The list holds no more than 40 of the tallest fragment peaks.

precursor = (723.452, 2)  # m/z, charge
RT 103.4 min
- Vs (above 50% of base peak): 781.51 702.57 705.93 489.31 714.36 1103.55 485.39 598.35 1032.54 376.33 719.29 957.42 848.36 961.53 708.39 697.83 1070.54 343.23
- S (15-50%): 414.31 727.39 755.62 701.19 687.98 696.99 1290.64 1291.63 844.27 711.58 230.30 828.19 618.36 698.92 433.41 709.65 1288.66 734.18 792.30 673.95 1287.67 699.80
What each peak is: y1+ at 376.33, y2+ at 489.31, y3+ at 618.36, y4+ at 719.29, y5+ at 848.36, y6+ at 961.53, y7+ at 1032.54, y8+ at 1103.55, b1+ at 343.23, b2+ at 414.31, b3+ at 485.39, b4+ at 598.35, b5+ at 727.39, b7+ at 957.42, b8+ at 1070.54, parent-H2O++ at 714.36
Hits:
1. (+229.16)-LAALETELK(+229.16) (0.99)
Modified residues: a TMT 6/10/11-plex tag on the N-terminus and a TMT 6/10/11-plex tag on K9 | Chemical formula: C60[13C]8H118N12[15N]2O19 | Share of listed intensity explained: 51% | Cleavages seen: 8 of 8 | Source protein: Protein FAM184B (Fam184b, Q0KK56) | Measured neutral mass: 1444.889 Da | Residues the ladder does not order: none

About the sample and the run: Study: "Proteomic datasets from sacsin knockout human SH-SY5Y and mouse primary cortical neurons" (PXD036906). The specimen is from Mus musculus. Proteins were cut into peptides with trypsin. The method of fragmentation was CID. Low-resolution MS/MS; allow 0.5 m/z on fragment masses.